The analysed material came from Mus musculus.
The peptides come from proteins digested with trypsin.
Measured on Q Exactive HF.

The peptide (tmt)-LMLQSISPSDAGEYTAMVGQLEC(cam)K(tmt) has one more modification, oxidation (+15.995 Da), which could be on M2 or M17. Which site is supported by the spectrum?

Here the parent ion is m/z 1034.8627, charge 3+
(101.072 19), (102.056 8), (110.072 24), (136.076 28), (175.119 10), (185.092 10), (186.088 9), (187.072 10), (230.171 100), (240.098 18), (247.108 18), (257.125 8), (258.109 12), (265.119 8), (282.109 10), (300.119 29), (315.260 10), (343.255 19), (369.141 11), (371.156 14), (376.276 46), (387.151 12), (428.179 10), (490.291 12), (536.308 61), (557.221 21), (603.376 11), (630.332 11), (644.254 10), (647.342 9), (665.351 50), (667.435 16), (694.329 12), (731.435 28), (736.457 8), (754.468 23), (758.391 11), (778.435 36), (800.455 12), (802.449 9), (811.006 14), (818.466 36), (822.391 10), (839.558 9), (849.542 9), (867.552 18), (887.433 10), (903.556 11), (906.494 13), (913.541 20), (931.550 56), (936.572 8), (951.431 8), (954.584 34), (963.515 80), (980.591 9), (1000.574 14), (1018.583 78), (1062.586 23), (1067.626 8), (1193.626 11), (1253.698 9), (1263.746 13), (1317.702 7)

The peptide is (tmt)-LM(ox)LQSISPSDAGEYTAMVGQLEC(cam)K(tmt), with the modification on M2. The evidence from b5 at 818.466, b6 at 931.550 and b7 at 1018.583 fits M2 and not M17.

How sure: 99%
Annotation: {"y1": 376.276, "y2": 536.308, "y3": 665.351, "y4": 778.435, "y5": 906.494, "y6": 963.515, "y7": 1062.586, "y8": 1193.626, "b1": 343.255, "b2": 490.291, "b3": 603.376, "b4": 731.435, "b5": 818.466, "b6": 931.550, "b7": 1018.583, "b10": 1317.702, "y3-18": 647.342, "b4-64": 667.435, "b5-64": 754.468, "b5-18": 800.455, "b6-64": 867.552, "b6-18": 913.541, "b7-64": 954.584, "b7-18": 1000.574, "b10-64": 1253.698, "a1": 315.260, "a6": 903.556, "int SP": 185.092, "int GQ": 186.088, "int DA": 187.072, "int AGE-18": 240.098, "int YT-18": 247.108, "int AGE": 258.109, "int YT": 265.119, "int PSD-18": 282.109, "int PSD": 300.119, "int PSDA": 371.156, "int SPSD": 387.151, "int PSDAG": 428.179, "int PSDAGE": 557.221, "imm Q": 101.072, "imm E": 102.056, "imm Y": 136.076, "tag ion": 230.171}